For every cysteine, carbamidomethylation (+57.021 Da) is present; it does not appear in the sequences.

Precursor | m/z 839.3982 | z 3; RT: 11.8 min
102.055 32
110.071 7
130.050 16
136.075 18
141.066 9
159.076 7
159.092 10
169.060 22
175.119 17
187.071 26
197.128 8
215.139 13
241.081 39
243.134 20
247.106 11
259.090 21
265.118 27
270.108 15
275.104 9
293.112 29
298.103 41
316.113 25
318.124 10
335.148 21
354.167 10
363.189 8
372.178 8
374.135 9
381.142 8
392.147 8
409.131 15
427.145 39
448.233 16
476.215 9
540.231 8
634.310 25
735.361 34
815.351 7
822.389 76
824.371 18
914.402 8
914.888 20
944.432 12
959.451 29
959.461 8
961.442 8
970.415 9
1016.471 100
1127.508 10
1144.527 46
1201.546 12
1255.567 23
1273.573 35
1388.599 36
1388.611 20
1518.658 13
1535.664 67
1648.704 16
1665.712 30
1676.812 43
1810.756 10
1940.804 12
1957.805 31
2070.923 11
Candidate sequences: unidentified
Precursor neutral mass: 2515.173 Da

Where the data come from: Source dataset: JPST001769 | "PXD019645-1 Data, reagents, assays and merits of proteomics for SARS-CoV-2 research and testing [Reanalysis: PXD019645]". The data also served to build spectral libraries for DIA and PRM assays of SARS-CoV-2 proteins. Protein digestion was performed with trypsin. The measurements were made on Orbitrap Fusion Lumos.